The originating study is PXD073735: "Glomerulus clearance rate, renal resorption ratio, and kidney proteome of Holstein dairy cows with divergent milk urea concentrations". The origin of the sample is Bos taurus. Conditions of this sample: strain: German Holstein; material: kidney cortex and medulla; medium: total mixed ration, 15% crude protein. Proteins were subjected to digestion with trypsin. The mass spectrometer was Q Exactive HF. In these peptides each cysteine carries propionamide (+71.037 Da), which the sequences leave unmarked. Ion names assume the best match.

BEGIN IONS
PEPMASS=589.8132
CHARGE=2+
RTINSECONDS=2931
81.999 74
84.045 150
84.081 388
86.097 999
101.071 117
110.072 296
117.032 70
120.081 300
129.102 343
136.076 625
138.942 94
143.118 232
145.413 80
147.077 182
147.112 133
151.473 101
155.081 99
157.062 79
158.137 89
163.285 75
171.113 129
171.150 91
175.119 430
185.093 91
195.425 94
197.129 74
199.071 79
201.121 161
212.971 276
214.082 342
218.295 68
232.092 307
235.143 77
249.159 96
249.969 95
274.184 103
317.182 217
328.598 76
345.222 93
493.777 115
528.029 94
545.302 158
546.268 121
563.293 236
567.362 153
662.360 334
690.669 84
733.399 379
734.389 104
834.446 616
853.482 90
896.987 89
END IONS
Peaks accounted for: 175.12 [y1]; 345.22 [y3]; 563.29 [y4]; 662.36 [y5]; 733.40 [y6]; 834.45 [y7]; 232.09 [b3]; 546.27 [y4-NH3]; 493.78 [y9-H2O++]; 157.06 [b2-H2O]; 214.08 [b3-H2O]; 147.08 [a2]; 143.12 [int(GL-CO)]; 171.11 [int(GL)]; 86.10 [imm(L/I)]
Possible peptides:
- SSGLTAVW[Dioxidation]VAR	0.90
PTMs: dioxidation on W8
Elemental formula: C51H83N15O17
Monoisotopic mass: 1177.6091 Da
Explained intensity: 46%
Backbone bonds with an ion: 7 of 10
Protein match: Coatomer subunit alpha (COPA, Q27954)
Organism: Bos taurus
Residues the ladder does not order: S1-G3, V9-A10